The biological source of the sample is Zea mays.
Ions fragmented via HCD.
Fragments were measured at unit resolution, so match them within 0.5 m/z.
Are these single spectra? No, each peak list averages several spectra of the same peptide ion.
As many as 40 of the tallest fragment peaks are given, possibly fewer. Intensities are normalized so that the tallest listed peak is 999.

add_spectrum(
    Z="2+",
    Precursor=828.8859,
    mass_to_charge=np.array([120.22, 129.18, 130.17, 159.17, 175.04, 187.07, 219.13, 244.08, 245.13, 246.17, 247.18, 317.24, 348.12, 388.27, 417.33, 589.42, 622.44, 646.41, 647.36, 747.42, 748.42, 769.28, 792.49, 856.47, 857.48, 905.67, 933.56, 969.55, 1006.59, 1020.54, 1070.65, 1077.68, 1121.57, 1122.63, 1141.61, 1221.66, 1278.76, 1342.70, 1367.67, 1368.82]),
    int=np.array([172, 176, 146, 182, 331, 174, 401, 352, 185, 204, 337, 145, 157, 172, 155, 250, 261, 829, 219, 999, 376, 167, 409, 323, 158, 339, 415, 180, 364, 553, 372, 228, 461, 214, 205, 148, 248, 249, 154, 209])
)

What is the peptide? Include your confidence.
DAGAGGSATLSM(ox)AYAAAR - 99%

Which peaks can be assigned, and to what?
a2 (159.17), y1 (175.04), b2 (187.07), b3 (244.08), y2 (246.17), y3 (317.24), y4 (388.27), y6 (622.44), y7 (769.28), y8 (856.47), y8 13C (857.48), y9 (969.55), y10 (1070.65), y11 (1141.61), y14 (1342.70)

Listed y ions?
y1, y2, y3, y4, y6, y7, y8, y9, y10, y11 and y14.

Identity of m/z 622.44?
The peak at m/z 622.44 is y6: the last 6 residues (AYAAAR), charge 1+.